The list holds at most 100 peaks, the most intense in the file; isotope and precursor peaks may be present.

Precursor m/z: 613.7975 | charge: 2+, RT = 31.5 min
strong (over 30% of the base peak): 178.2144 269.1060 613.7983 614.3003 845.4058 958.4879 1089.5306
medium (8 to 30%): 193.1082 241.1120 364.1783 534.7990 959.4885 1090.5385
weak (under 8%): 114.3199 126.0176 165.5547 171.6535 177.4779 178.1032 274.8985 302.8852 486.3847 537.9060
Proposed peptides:
  HMLGK(gg)C(cam)PNR, probability 90%
Explained intensity: 64% | Protein match: Zinc finger CCCH-type antiviral protein 1-like (ZC3HAV1L, Q96H79) | Organism: Homo sapiens | Neutral mass: 1225.580 Da
Assignments: a2 241.1120; b2 269.1060; b3-H2O 364.1783; precursor(2+) 613.7983; precursor(2+) 13C 614.3003; y6 845.4058; y7 958.4879; y7 13C 959.4885; y8 1089.5306; y8 13C 1090.5385

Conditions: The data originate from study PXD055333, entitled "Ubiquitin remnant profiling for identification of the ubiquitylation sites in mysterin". Material from Homo sapiens was analysed. Sample conditions: strain: HEK293T; material: cells; genotype: mysterin RING finger mutant (H4014N) overexpression; extract: K-ε-GG ubiquitin remnant peptide enrichment. The digesting enzyme was trypsin. MS instrument: Orbitrap Fusion Lumos | fragmentation: HCD.